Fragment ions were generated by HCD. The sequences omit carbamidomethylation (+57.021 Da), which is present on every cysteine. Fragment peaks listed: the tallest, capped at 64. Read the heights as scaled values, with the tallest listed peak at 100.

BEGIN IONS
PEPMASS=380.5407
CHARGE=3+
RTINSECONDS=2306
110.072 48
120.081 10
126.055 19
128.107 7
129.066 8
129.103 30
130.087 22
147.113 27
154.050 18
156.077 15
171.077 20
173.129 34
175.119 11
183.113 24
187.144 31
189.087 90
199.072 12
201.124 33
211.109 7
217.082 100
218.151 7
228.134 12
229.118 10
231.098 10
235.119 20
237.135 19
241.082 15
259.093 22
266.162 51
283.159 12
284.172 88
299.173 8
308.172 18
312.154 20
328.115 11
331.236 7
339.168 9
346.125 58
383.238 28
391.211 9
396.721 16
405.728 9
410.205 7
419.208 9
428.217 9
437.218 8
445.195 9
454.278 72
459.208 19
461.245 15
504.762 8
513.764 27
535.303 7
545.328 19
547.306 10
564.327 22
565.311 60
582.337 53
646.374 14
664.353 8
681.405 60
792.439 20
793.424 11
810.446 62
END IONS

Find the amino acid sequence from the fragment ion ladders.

The precursor has m/z 380.5407 and charge 3+, which gives a neutral mass of 1138.600 Da.

y ladder from the C-terminus, baseline water + proton = 19.018:
y1 147.113: +128.095 = K
y2 284.172: +137.059 = H
y3 383.238: +99.066 = V
y4 454.278: +71.040 = A
y5 582.337: +128.059 = Q
y6 681.405: +99.068 = V
y7 810.446: +129.041 = E
What remains between the final y ion and the whole peptide (MH+)? 329.16 = a gap (residues unknown)

b-ion series, N-terminus onward, starting at 1.007 (a proton):
b2 201.124: +200.117 = a mass that would fit L/I + S, or T + V
b4 459.208: +258.084 = possibly E + E

b 201.124 plus y 810.446 differs from the neutral mass plus two protons by 129.04 = E

Combined: [200.117]EEVQAVHK. These steps give only the mass of each gap.

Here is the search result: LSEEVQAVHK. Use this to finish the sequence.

Gap 200.117 -> LS (200.116)
The peptide's calculated mass is 1138.598 Da.

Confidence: near certain
Ion assignments:
147.113  y1
284.172  y2
383.238  y3
454.278  y4
582.337  y5
681.405  y6
810.446  y7
405.728  y7(2+)
513.764  y9(2+)
201.124  b2
459.208  b4
129.103  y1-H2O
130.087  y1-NH3
266.162  y2-H2O
565.311  y5-NH3
283.159  y5-NH3(2+)
792.439  y7-H2O
793.424  y7-NH3
396.721  y7-H2O(2+)
461.245  y8-H2O(2+)
504.762  y9-H2O(2+)
183.113  b2-H2O
312.154  b3-H2O
173.129  a2
189.087  internal-SE-CO
199.072  internal-SE-H2O
211.109  internal-EV-H2O
217.082  internal-SE
228.134  internal-VQ
229.118  internal-EV
231.098  internal-EE-CO
237.135  internal-VH
241.082  internal-EE-H2O
259.093  internal-EE
299.173  internal-VQA
308.172  internal-AVH
328.115  internal-SEE-H2O
346.125  internal-SEE
428.217  internal-EVQA
445.195  internal-SEEV
110.072  immonium H